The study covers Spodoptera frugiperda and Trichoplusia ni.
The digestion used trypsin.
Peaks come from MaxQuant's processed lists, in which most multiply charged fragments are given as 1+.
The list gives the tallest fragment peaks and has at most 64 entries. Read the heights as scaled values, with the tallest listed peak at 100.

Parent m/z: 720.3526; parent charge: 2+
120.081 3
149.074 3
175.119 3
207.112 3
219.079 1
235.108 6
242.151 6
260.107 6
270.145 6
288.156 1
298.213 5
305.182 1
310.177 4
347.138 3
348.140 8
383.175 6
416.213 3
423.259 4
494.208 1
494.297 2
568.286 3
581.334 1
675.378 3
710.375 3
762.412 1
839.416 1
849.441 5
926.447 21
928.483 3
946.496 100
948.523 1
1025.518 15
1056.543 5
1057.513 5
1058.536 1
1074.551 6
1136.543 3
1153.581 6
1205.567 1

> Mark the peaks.
imm. F = 120.081 | y1 = 175.119 | a2 = 207.112 | int(SM) = 219.079 | b2 = 235.108 | int(MQ) = 260.107 | int(SMQ) = 347.138 | b3-H2O = 348.140 | b4 = 494.208 | y6 = 675.378 | y7 = 762.412 | y8 = 849.441 | y9-H2O = 928.483 | y9 = 946.496 | y10-H2O = 1056.543 | y10 = 1074.551

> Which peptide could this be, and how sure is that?
FSMQPSSSNSIVR
Match probability: 99%

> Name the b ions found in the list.
b2 and b4.

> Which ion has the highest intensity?
m/z 946.496 = y9; the last 9 residues (PSSSNSIVR), charge 1+.

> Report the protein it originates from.
Hemolin (LOC118266666, A0A9R0E4M1, Spodoptera frugiperda), residues 44 to 56 (other genes whose proteins hold it: 2).

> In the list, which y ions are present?
y1, y6, y7, y8, y9 and y10.